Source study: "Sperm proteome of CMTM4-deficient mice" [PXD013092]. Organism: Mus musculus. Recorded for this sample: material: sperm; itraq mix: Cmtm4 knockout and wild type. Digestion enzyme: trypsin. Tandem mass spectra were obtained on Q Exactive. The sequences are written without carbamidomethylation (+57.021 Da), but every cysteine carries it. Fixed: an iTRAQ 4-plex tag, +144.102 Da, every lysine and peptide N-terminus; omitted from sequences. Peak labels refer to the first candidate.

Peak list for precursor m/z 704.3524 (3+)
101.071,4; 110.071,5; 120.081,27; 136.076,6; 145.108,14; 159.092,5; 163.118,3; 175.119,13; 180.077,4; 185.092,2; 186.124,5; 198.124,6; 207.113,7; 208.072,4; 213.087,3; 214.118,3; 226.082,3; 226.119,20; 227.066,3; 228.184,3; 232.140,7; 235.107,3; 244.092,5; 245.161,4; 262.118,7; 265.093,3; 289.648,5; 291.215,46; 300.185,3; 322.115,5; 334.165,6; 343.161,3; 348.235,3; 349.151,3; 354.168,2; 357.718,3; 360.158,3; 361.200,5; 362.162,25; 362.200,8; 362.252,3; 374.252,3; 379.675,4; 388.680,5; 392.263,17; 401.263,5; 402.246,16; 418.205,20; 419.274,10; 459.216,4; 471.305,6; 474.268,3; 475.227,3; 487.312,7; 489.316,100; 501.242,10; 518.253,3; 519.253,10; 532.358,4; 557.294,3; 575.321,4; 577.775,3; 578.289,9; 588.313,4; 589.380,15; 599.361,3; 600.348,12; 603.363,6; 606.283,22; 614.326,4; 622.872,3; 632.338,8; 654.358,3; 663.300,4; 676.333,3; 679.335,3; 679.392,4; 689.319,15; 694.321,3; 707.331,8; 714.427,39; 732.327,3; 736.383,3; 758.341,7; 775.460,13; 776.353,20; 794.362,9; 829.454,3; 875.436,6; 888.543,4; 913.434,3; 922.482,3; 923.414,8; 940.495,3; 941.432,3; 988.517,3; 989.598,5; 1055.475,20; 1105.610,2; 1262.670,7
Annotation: y1 = 291.215 | y2 = 392.263 | y3 = 489.316 | y3++ = 245.161 | y5 = 714.427 | y5++ = 357.718 | y6 = 829.454 | b2 = 362.162 | b3 = 459.216 | b4 = 606.283 | b5 = 707.331 | b6 = 794.362 | b7 = 941.432 | b8 = 1055.475 | y2-H2O = 374.252 | y3-H2O = 471.305 | y4-H2O = 599.361 | y4-NH3 = 600.348 | y4-H2O++ = 300.185 | y7-NH3 = 940.495 | b5-H2O = 689.319 | b6-H2O = 776.353 | b7-H2O = 923.414 | a2 = 334.165 | a4 = 578.289 | a5 = 679.335 | a7 = 913.434 | DP-CO internal = 185.092 | NV-CO internal = 186.124 | PQ-CO internal = 198.124 | SF-CO internal = 207.113 | DP internal = 213.087 | NV internal = 214.118 | PQ internal = 226.119 | SF internal = 235.107 | QD internal = 244.092 | FN internal = 262.118 | VQD internal = 343.161 | SFN internal = 349.151 | PFTSFN internal = 694.321 | immonium Q = 101.071 | immonium F = 120.081 | intact tag = 145.108
Peptide: GCPFTSFNVQDPQPTK
Chance of being right: 99%
Runners-up: none
Precursor error: -2.1 ppm | Matched intensity: 62% | Bonds covered: 12 of 15 | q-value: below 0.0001 | Protein: Prostaglandin G/H synthase 2 (Ptgs2, Q05769) | Species: Mus musculus | Neutral mass: 2110.035 Da | Residues the ladder does not order: G1-C2, V9-Q10, P12-Q13